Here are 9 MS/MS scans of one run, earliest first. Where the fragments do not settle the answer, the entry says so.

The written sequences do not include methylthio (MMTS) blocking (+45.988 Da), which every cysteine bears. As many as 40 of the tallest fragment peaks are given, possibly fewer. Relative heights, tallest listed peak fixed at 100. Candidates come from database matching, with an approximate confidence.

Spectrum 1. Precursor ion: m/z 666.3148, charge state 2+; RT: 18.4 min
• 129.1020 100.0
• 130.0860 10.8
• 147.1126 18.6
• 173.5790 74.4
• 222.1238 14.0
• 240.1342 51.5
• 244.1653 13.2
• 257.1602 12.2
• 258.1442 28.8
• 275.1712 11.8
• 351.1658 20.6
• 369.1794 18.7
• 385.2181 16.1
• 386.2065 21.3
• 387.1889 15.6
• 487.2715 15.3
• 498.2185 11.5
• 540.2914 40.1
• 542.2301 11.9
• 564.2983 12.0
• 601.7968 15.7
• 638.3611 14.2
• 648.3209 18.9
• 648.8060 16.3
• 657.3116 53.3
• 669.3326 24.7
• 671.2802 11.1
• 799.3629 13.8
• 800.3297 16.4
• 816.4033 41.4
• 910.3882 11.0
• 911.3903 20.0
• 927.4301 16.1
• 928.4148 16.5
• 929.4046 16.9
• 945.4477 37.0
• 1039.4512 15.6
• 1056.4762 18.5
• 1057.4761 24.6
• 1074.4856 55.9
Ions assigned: y1 +K = 147.1126 | y2 +Q = 275.1712 | y4 +HQ = 540.2914 | y5 +E = 669.3326 | y6 +F = 816.4033 | y7 +E = 945.4477 | y8 +E = 1074.4856 | y9++ +K = 601.7968 | b2 +EK = 258.1442 | b3 +E = 387.1889 | b7 = 929.4046 | b8 +Q = 1057.4761 | y1-H2O = 129.1020 | y1-NH3 = 130.0860 | y2-H2O = 257.1602 | y3-H2O = 385.2181 | y3-NH3 = 386.2065 | y7-H2O = 927.4301 | y7-NH3 = 928.4148 | y8-H2O = 1056.4762 | b2-H2O = 240.1342 | b3-H2O = 369.1794 | b4-H2O = 498.2185 | b7-H2O = 911.3903 | b8-H2O = 1039.4512 | prec-H2O++ = 657.3116
Leading candidate: EKEEFEHQQK
Confidence: 99%
Also possible: -
Modifications: none; Backbone bonds with an ion: 9 of 9; Order not fixed by the main ion series: none

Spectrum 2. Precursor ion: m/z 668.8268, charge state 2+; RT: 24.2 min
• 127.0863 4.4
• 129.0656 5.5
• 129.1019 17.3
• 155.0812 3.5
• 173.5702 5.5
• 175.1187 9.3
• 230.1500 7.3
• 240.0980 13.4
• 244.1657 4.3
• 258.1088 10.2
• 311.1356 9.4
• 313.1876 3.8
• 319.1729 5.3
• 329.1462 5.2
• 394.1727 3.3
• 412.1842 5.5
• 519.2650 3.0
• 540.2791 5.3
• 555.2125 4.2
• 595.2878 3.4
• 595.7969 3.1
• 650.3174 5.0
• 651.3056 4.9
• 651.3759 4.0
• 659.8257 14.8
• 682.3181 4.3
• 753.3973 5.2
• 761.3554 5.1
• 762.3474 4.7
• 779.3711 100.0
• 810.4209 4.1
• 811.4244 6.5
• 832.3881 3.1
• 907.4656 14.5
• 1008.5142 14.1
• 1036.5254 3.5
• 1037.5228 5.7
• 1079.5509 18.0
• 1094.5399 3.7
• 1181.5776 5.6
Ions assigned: y1 +R = 175.1187 | y3 +SG = 319.1729 | y5 +FE = 595.2878 | y6 +S = 682.3181 | y7 +P = 779.3711 | y8 +K = 907.4656 | y9 +T = 1008.5142 | y10 +A = 1079.5509 | y10++ = 540.2791 | b2 +EQ = 258.1088 | b3 +A = 329.1462 | y7-H2O = 761.3554 | y7-NH3 = 762.3474 | y11-NH3++ = 595.7969 | b2-H2O = 240.0980 | b3-H2O = 311.1356 | b4-H2O = 412.1842 | prec-H2O++ = 659.8257 | int. TK = 230.1500 | int. KPS = 313.1876
Leading candidate: EQATKPSFESGR
Confidence: 99%
Also possible: -
Modifications: none; Backbone bonds with an ion: 8 of 11; Order not fixed by the main ion series: E1-Q2, F8-E9, S10-G11

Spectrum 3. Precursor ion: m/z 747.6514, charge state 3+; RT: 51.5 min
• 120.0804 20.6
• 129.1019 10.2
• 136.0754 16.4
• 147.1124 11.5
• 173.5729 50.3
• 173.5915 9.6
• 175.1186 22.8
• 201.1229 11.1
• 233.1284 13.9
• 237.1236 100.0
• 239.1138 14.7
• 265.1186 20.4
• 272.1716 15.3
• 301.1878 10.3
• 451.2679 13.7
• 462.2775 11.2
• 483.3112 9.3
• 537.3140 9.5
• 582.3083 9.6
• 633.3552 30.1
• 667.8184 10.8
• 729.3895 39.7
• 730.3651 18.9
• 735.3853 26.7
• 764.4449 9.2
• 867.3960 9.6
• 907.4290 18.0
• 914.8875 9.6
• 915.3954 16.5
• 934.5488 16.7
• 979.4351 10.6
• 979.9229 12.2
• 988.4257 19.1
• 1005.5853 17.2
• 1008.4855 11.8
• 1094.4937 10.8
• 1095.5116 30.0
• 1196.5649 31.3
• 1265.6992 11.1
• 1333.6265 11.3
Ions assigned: y1 +R = 175.1186 | y7 = 735.3853 | y9 +GD = 907.4290 | y10 +T = 1008.4855 | y11 +S = 1095.5116 | y12 +T = 1196.5649 | y13 +H = 1333.6265 | y18++ = 914.8875 | y19++ +F = 988.4257 | b2 +TY = 265.1186 | y19-NH3++ = 979.9229 | a2 = 237.1236 | int. VT = 201.1229 | int. HT = 239.1138 | imm(F) = 120.0804 | imm(Y) = 136.0754 | y18++ iso1 = 915.3954
Leading candidate: TYFSCTSAHTSTGDGTAMVTR at M+1
Confidence: 90%
Also possible: -
Modifications: only the fixed ones; Backbone bonds with an ion: 9 of 20; Order not fixed by the main ion series: T1-Y2, S4-A8, G13-D14, G15-T20

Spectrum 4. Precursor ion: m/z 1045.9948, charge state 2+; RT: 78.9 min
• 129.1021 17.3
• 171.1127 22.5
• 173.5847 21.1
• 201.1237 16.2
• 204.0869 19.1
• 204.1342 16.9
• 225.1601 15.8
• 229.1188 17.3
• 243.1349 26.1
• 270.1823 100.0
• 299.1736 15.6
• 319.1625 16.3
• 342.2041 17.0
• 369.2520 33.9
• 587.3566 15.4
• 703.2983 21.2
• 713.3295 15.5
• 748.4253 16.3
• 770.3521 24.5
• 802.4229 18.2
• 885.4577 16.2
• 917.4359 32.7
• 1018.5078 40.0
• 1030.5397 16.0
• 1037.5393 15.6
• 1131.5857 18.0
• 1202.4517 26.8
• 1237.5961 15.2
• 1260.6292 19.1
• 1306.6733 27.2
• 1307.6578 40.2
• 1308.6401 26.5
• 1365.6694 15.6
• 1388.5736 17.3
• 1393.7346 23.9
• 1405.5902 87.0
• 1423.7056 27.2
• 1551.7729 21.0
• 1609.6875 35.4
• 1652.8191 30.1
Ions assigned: y2 +GK = 204.1342 | y3 +N(deam) = 319.1625 | y6 +HQE = 713.3295 | y7 +G = 770.3521 | y12 = 1405.5902 | y12++ = 703.2983 | y14 +GF = 1609.6875 | b2 +GL = 171.1127 | b3 +V = 270.1823 | b4 +V = 369.2520 | y1-H2O = 129.1021
Leading candidate: GLVVLGFPCNQFGHQEN(deam)GK
Confidence: 90%
Also possible: -
Modifications: deamidation on N17; Backbone bonds with an ion: 9 of 18; Order not fixed by the main ion series: G1-L2, G6-F7, P8-F12, H14-E16, G18-K19

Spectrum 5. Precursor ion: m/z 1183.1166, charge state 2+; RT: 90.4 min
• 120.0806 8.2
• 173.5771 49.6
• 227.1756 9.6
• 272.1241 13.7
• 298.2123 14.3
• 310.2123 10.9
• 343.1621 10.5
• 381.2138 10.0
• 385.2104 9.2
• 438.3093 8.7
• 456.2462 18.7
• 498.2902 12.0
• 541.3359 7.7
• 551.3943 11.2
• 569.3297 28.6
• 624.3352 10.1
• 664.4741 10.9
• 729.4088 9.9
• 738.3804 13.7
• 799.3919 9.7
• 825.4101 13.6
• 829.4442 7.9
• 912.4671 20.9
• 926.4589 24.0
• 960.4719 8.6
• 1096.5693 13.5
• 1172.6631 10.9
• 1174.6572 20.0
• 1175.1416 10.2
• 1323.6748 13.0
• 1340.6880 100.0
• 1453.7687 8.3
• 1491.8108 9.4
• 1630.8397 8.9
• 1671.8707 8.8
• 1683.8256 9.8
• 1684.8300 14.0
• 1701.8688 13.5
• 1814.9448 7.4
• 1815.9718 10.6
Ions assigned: y3 +FSK = 381.2138 | y6 +SGV = 624.3352 | y7 +N = 738.3804 | y8 +S = 825.4101 | y9 +T = 926.4589 | y11 +GI = 1096.5693 | y13 +PF = 1340.6880 | y14 +I = 1453.7687 | y16 +DD = 1683.8256 | b2 +LL = 227.1756 | b3 +A = 298.2123 | b5 +AE = 498.2902 | b6 +A = 569.3297 | b9 +IDD = 912.4671 | a6 = 541.3359 | int. AAE = 272.1241 | int. AAEA = 343.1621 | int. LAAE = 385.2104 | imm(F) = 120.0806 | y16 iso1 = 1684.8300
Leading candidate: LLAAEAIDDIPFGITSNSGVFSK
Confidence: 99%
Also possible: -
Modifications: none; Backbone bonds with an ion: 13 of 22; Order not fixed by the main ion series: A4-E5, P11-F12, G13-I14, S18-V20, F21-K23

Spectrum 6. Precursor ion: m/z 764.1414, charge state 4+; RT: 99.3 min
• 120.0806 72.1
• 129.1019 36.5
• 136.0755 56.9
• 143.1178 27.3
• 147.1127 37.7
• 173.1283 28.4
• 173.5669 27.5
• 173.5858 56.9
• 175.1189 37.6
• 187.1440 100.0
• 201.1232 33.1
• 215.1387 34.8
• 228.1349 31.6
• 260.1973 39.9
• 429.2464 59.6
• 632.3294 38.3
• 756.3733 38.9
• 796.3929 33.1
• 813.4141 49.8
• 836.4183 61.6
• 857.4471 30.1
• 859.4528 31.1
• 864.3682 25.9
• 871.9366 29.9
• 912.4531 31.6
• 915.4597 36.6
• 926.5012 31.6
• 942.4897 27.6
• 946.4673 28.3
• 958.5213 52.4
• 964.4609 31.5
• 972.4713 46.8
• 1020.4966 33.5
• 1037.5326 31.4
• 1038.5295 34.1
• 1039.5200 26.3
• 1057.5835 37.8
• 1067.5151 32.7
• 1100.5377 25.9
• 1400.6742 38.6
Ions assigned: y1 +K = 147.1127 | y2 +L = 260.1973 | y6 = 632.3294 | y8 +NI = 859.4528 | y9 +V = 958.5213 | y10 +V = 1057.5835 | y13 +GCH = 1400.6742 | y16++ +SAI = 836.4183 | y17++ +A = 871.9366 | y18++ +S = 915.4597 | y19++ +N = 972.4713 | b2 +TI = 215.1387 | b7 = 813.4141 | b8 +L = 926.5012 | y1-H2O = 129.1019 | y20-NH3++ = 1020.4966 | b7-NH3 = 796.3929 | b20-H2O++ = 1039.5200 | a2 = 187.1440 | int. NL = 228.1349
Leading candidate: TIQENLNLALNSASAIGCHVVNIGAEDLK
Confidence: 99%
Also possible: -
Modifications: only the fixed ones; Backbone bonds with an ion: 14 of 28; Order not fixed by the main ion series: T1-I2, Q3-N7, A9-L10, S14-I16, G17-H19, N22-I23, G24-D27

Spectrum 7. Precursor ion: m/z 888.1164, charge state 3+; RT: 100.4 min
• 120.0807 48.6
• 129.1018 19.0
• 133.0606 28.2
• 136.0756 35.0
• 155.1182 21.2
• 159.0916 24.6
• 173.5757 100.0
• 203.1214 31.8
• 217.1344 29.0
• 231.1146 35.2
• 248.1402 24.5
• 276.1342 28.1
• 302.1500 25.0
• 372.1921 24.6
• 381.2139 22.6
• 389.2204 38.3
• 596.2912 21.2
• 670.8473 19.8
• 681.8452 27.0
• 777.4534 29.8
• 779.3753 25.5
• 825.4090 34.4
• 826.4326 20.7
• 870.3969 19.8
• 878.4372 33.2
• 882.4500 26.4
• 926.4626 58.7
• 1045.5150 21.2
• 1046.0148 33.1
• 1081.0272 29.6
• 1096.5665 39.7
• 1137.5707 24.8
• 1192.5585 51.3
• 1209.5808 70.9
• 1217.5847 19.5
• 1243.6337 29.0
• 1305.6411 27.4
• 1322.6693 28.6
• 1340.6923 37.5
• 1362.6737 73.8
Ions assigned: y3 +FSK = 381.2139 | y8 = 825.4090 | y9 +T = 926.4626 | y11 +GI = 1096.5665 | y12 +F = 1243.6337 | y13 +P = 1340.6923 | y13++ = 670.8473 | y20++ = 1045.5150 | y21++ +A = 1081.0272 | y22++ +L = 1137.5707 | b2 +QF = 276.1342 | b3 +L = 389.2204 | b11 = 1209.5808 | b12 +I = 1322.6693 | y1-H2O = 129.1018 | b3-NH3 = 372.1921 | b11-NH3 = 1192.5585 | b12-NH3 = 1305.6411 | a2 = 248.1402 | prec-NH3+++ = 882.4500 | int. PFG = 302.1500 | imm(F) = 120.0807 | y20++ iso1 = 1046.0148
Leading candidate: QFLLAAEAIDDIPFGITSNSGVFSK, carrying a sodium ion in place of a proton (+21.982 Da) at an undetermined site
Confidence: 40%
Also possible: something unlisted (60%)

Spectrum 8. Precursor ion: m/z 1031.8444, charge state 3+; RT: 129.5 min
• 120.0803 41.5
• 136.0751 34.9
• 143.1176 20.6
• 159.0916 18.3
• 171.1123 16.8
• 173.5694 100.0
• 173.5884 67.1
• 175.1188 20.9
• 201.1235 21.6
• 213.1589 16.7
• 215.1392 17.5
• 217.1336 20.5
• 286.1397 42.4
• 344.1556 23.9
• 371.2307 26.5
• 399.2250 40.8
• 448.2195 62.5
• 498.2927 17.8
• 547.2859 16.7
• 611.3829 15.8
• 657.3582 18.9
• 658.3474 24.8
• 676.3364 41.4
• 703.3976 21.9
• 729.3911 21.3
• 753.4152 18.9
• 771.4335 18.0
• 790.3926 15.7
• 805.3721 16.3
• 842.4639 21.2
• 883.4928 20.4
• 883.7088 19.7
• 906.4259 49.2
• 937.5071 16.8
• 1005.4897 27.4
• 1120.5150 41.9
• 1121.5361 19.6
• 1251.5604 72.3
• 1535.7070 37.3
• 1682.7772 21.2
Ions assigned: y3 +WDK = 448.2195 | y4 +V = 547.2859 | y5 +E = 676.3364 | y6 +E = 805.3721 | y7 +T = 906.4259 | y8 +V = 1005.4897 | y9 +D = 1120.5150 | y10 +M = 1251.5604 | y13 +GNL = 1535.7070 | y14 +F = 1682.7772 | b2 +GI = 171.1123 | b3 +D = 286.1397 | b4 +I = 399.2250 | b6 +LV = 611.3829 | b9 +SNA = 883.4928 | b10-NH3 = 937.5071 | a2 = 143.1176 | a4 = 371.2307 | int. VT = 201.1235 | int. LV = 213.1589 | int. SNAA = 344.1556 | imm(F) = 120.0803 | imm(W) = 159.0916
Leading candidate: GIDILVSNAAVNPFFGNLMDVTEEVWDK
Confidence: 98%
Also possible: -
Modifications: none; Backbone bonds with an ion: 15 of 27; Order not fixed by the main ion series: G1-I2, L5-V6, S7-A9, A10-F14, G16-L18, W26-K28

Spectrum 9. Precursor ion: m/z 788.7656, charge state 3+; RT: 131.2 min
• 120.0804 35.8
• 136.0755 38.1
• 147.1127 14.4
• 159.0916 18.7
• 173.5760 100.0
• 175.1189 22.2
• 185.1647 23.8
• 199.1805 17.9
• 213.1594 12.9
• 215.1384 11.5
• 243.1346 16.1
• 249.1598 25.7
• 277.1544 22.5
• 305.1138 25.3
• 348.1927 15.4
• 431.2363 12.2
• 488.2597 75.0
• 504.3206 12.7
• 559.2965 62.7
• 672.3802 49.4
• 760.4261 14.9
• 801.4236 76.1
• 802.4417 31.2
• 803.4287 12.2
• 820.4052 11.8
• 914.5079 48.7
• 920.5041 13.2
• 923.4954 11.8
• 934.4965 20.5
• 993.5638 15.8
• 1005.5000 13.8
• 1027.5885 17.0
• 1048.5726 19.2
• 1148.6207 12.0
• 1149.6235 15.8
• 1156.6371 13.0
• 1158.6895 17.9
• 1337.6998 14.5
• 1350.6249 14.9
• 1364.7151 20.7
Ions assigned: y1 +R = 175.1189 | y4 +NAA = 431.2363 | y5 +G = 488.2597 | y6 +A = 559.2965 | y7 +L = 672.3802 | y8 +E = 801.4236 | y9 +L = 914.5079 | y10 +I = 1027.5885 | y11 +E = 1156.6371 | b2 +YL = 277.1544 | b3 +A = 348.1927 | b7 = 760.4261 | b8 +Y = 923.4954 | b12 = 1337.6998 | a2 = 249.1598 | int. VL-CO = 185.1647 | int. VL = 213.1594 | int. LT = 215.1384 | int. LE = 243.1346 | imm(Y) = 136.0755
Leading candidate: YLAAVLEYLTAEILELAGNAAR
Confidence: 99%
Also possible: -
Modifications: none; Backbone bonds with an ion: 13 of 21; Order not fixed by the main ion series: Y1-L2, A4-E7, L9-A11, N19-A21

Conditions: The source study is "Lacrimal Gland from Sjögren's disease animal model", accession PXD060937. This one is from Mus musculus. Recorded for this sample: material: lacrimal gland; strain: NOR/LtJ (NOD-derived); health: Sjögren's disease model (dry eye); time: 38 weeks of age; extract: urea lysate, S-Trap tryptic digest. Enzymatic digestion was performed using trypsin. Spectra from Orbitrap Fusion ETD, fragmentation method HCD.